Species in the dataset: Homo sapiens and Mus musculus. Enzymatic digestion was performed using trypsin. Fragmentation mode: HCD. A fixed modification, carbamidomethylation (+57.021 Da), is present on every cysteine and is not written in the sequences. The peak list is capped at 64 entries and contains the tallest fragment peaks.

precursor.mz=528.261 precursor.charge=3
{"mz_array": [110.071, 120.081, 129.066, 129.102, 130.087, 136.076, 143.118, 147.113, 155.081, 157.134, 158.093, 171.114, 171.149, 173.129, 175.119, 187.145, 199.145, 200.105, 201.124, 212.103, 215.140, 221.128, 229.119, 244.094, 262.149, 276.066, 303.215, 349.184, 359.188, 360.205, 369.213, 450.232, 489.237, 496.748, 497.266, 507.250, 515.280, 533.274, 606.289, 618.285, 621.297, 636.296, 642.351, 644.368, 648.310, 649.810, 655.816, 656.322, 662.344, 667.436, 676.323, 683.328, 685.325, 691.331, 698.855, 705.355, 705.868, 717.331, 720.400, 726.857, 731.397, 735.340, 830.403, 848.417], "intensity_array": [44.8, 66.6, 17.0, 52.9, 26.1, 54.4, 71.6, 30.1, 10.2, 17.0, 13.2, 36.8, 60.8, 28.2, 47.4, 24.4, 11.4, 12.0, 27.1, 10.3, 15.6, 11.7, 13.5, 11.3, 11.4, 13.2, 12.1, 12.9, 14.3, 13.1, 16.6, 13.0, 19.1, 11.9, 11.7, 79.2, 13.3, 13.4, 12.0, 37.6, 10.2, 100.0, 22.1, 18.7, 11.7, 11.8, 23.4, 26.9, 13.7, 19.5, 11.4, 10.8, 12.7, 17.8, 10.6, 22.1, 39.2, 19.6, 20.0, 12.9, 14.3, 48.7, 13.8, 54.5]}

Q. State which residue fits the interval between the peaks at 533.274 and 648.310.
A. The distance between the peaks is 115.036, which fits the residue mass of aspartate (D), 115.027.

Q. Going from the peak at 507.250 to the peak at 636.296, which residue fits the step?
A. The distance between the peaks is 129.046, which fits the residue mass of glutamate (E), 129.043.

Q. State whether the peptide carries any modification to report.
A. None to report.

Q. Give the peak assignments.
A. 175.119 y1 +R, 262.149 y2 +S, 349.184 y3 +S, 450.232 y4 +T, 507.250 y5 +G, 636.296 y6 +E, 698.855 y13^2, 533.274 b5, 648.310 b6 +D, 735.340 b7 +S, 848.417 b8 +L, 158.093 y1-NH3, 489.237 y5-H2O, 618.285 y6-H2O, 717.331 b7-H2O, 830.403 b8-H2O, 120.081 immonium F

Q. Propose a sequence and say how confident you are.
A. DAFKADSLVEGTSSR
Certainty: 0.99
Alternatives: none

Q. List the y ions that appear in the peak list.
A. y1, y2, y3, y4, y5, y6 and y13.